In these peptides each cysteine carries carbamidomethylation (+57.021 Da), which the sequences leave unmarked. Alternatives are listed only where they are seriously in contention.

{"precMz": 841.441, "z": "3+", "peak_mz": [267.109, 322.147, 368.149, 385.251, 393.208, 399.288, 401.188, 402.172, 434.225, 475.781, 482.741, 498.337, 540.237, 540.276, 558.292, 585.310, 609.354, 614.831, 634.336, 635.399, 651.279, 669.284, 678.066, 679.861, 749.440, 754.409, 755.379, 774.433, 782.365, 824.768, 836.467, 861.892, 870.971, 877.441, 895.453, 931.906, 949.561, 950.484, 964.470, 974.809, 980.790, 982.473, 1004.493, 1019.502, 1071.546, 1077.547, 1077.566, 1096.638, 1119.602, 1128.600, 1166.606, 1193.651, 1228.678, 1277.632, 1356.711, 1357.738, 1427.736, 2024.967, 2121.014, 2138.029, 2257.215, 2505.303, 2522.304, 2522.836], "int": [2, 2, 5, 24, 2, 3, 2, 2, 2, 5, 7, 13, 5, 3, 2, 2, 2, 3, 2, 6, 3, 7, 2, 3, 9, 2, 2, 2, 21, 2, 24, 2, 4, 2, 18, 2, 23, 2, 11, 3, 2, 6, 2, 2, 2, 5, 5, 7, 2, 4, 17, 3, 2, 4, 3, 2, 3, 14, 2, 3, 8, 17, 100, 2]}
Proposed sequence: HETTAELISIAEMFLSNHIPLR
Confidence in the match: 99%
Other contenders: nothing close
Modifications: none | Intensity explained: 76% | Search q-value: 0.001 | Observed mass: 2521.301 Da | Specificity: one end was not made by the enzyme | Order not shown by the fragments: H1-E2, T3-A5, E12-M13, P20-R22
Labelled peaks: 385.251 -> y3 +PLR; 498.337 -> y4 +I; 635.399 -> y5 +H; 749.440 -> y6 +N; 836.467 -> y7 +S; 949.561 -> y8 +L; 1096.638 -> y9 +F; 1356.711 -> y11 +EM; 1427.736 -> y12 +A; 870.971 -> y15²⁺ +ISI; 1128.600 -> y20²⁺; 267.109 -> b2 +HE; 540.237 -> b5 +TTA; 669.284 -> b6 +E; 782.365 -> b7 +L; 895.453 -> b8 +I; 982.473 -> b9 +S; 1166.606 -> b11 +IA; 2024.967 -> b18; 2138.029 -> b19 +I; 1119.602 -> y20-H2O²⁺; 651.279 -> b6-H2O; 877.441 -> b8-H2O; 964.470 -> b9-H2O; 482.741 -> b9-H2O²⁺; 1077.566 -> b10-H2O; 1277.632 -> b12-H2O; 1004.493 -> b18-NH3²⁺; 2121.014 -> b19-NH3; 2522.304 -> parent

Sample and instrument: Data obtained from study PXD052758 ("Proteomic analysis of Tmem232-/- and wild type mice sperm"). The specimen is from Mus musculus. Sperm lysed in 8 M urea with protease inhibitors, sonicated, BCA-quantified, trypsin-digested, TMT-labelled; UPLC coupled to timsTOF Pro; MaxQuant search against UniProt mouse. The sample: material: sperm from caudal epididymis; time: 8 weeks old; multiplexed genotypes: Tmem232 knockout and wild type. The proteins had been digested by trypsin. Spectra from timsTOF Pro. Where isotope peaks gave a fragment's charge, it was converted to its singly charged m/z.